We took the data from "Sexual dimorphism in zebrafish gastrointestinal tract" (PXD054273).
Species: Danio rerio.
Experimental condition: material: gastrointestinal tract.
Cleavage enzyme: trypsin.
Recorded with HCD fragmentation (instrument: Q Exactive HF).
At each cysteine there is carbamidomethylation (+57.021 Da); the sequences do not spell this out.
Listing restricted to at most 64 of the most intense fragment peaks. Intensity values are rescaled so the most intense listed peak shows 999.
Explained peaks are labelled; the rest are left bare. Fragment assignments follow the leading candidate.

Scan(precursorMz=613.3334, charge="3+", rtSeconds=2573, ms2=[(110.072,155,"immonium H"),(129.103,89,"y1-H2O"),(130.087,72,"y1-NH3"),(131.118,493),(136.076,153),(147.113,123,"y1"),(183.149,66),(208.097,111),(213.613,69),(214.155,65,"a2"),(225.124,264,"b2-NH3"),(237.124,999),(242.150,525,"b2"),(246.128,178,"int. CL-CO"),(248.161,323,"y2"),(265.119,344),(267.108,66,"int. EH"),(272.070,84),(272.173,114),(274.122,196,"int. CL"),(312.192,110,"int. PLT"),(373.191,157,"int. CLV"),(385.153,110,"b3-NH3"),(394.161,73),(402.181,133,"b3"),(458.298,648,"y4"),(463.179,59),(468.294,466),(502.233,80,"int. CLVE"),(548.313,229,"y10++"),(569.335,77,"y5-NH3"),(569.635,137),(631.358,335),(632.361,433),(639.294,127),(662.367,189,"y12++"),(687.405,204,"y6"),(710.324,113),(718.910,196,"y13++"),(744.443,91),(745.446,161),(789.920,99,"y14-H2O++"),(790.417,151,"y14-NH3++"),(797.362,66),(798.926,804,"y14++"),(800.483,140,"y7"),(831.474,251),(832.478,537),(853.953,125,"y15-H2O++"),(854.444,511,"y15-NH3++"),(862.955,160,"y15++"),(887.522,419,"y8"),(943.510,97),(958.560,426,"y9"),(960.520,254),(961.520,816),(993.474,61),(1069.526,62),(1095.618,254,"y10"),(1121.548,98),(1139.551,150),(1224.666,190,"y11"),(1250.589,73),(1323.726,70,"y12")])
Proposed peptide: IQCLVEHASLTQPLTK (almost certain)
Molecular formula: C80H136N22O25S | Matched intensity: 52% | Bonds covered: 13 of 15 | Taxon: Danio rerio | Stretches of unproven order: T11-Q12, P13-L14
Probably co-isolated: TYESLYPVPR (2+), giving b2 265.12, y2 272.17, b3 394.16, y4 468.29, y5 631.36, y6 744.44, y7 831.47, y8 960.52